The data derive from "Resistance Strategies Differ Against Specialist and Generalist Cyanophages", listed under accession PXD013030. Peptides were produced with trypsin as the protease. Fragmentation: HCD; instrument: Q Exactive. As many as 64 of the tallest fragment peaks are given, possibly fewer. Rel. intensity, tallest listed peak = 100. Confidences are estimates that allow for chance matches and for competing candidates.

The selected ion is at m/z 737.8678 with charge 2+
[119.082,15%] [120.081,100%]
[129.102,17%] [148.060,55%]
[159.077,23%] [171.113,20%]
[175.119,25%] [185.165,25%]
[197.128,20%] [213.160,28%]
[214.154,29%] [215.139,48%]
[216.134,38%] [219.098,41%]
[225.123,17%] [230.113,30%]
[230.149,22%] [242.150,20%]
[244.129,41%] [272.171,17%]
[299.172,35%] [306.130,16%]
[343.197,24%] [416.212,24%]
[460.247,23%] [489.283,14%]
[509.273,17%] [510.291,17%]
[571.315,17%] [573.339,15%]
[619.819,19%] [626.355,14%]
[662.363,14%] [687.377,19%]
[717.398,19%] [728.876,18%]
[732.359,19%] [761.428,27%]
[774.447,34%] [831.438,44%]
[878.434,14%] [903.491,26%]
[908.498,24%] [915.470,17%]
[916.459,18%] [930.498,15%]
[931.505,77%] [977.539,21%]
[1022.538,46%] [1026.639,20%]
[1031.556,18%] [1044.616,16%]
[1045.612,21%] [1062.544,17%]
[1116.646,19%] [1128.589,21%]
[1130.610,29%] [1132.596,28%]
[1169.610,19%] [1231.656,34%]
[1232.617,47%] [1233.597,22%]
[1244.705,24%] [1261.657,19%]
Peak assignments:
148.060,y1 +E
219.098,y2 +A
306.130,y3 +S
1233.597,y12
171.113,b2 +IG
242.150,b3 +A
662.363,b7
761.428,b8 +V
908.498,b9 +F
1022.538,b11 +GG
1169.610,b12 +F
619.819,b13-18^2
214.154,a3
120.081,F immonium
Assignment: IGAPHSVVFGGFSAE (prob. 0.99)
Mods: none
Formula: C68H99N17O20
Calculated mass: 1473.7252 Da
Error: -2.8 ppm
Explained intensity: 27%
Bonds covered: 9 of 14
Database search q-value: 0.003
Specificity: one end was not made by the enzyme
Order not shown by the fragments: I1-G2, P4-V7